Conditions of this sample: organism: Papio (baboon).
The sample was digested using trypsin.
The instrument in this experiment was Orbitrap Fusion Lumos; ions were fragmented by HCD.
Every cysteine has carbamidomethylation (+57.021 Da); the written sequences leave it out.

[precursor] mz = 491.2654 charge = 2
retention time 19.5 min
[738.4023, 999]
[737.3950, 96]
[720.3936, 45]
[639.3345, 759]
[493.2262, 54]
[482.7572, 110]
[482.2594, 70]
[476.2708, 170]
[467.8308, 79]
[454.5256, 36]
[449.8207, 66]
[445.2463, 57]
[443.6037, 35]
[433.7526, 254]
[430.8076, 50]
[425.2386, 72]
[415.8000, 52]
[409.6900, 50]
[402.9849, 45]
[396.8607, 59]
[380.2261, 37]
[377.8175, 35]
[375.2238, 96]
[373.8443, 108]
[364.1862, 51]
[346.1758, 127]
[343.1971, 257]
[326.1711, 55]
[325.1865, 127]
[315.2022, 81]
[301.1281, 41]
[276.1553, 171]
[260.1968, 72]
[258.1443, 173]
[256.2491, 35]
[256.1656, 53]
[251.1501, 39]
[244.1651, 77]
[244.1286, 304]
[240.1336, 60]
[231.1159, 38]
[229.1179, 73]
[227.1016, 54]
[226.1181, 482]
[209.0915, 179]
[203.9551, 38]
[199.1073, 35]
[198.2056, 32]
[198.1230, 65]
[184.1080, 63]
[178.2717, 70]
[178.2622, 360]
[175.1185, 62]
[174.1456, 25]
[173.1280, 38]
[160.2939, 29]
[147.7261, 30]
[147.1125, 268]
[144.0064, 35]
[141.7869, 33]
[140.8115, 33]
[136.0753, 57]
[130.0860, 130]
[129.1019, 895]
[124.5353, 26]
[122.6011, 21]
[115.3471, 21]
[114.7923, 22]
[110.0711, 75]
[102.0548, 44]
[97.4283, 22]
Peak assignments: 147.1125 = y1 +K; 276.1553 = y2 +E; 375.2238 = y3 +V; 476.2708 = y4 +T; 639.3345 = y5 +Y; 738.4023 = y6 +V; 433.7526 = y7 2+ +K; 244.1286 = b2 +DK; 343.1971 = b3 +V; 129.1019 = y1-H2O; 130.0860 = y1-NH3; 258.1443 = y2-H2O; 720.3936 = y6-H2O; 425.2386 = y7-NH3 2+; 226.1181 = b2-H2O; 227.1016 = b2-NH3; 325.1865 = b3-H2O; 326.1711 = b3-NH3; 315.2022 = a3; 482.2594 = precursor-H2O 2+; 482.7572 = precursor-NH3 2+; 229.1179 = internal VE; 346.1758 = internal VYT-H2O; 364.1862 = internal VYT; 493.2262 = internal YTVE; 102.0548 = Imm-E; 136.0753 = Imm-Y
Peptide candidates:
  DKVYTVEK [confident]
Modifications: none
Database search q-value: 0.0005
Order taken from the database: none